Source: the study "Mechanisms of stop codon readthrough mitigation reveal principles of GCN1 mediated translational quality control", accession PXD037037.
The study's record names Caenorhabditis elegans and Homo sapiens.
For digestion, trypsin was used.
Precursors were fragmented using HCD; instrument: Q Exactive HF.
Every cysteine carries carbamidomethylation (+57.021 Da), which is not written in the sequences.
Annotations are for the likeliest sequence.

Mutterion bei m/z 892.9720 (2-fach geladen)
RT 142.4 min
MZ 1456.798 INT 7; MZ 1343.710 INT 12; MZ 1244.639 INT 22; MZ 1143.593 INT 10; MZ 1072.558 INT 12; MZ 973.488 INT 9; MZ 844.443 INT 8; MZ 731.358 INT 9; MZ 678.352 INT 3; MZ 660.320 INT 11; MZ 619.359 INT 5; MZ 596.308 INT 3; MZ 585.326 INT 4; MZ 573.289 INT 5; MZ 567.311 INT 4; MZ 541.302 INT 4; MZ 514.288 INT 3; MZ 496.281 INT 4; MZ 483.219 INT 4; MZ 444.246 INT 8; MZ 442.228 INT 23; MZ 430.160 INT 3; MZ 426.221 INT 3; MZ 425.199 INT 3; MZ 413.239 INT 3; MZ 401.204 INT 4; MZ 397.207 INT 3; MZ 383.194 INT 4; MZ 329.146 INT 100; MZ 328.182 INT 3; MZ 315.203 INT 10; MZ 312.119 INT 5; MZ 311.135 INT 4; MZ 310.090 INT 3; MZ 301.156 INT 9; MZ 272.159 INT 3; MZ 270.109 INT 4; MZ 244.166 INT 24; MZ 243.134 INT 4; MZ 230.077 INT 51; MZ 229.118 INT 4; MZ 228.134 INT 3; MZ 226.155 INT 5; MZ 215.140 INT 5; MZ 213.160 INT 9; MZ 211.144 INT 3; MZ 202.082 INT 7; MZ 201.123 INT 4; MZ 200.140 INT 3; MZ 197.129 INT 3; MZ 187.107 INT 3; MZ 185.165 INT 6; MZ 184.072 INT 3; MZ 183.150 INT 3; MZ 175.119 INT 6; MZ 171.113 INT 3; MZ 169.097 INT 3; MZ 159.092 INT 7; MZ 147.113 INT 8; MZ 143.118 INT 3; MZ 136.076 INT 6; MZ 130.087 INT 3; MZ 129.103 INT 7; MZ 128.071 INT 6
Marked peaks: 147.113 is y1, 244.166 is y2, 315.203 is y3, 444.246 is y4, 573.289 is y5, 660.320 is y6, 731.358 is y7, 844.443 is y8, 973.488 is y9, 1072.558 is y10, 1143.593 is y11, 1244.639 is y12, 1343.710 is y13, 1456.798 is y14, 230.077 is b2, 329.146 is b3, 442.228 is b4, 541.302 is b5, 129.103 is y1-H2O, 130.087 is y1-NH3, 226.155 is y2-H2O, 311.135 is b3-H2O, 312.119 is b3-NH3, 202.082 is a2, 143.118 is internal AV-CO, 169.097 is internal AP, 171.113 is internal AV, 185.165 is internal VL-CO, 201.123 is internal VT, 213.160 is internal VL, 215.140 is internal EL-CO, 229.118 is internal VE, 243.134 is internal EL, 272.159 is internal VTA, 401.204 is internal TAVE, 413.239 is internal AVEL
Best match: NDVLVTAVELASEEAPK
Match confidence: 99%
Other contenders: none in contention
Calculated monoisotopic mass: 1783.9204 Da
Explained intensity: 79%
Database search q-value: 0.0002
Source protein: DeHydrogenases, Short chain (CELE_Y47G6A.22, Q8MXS8)
Location: 53-69
Taxon: Caenorhabditis elegans
Neutral mass: 1783.929 Da
Order taken from the database: N1-D2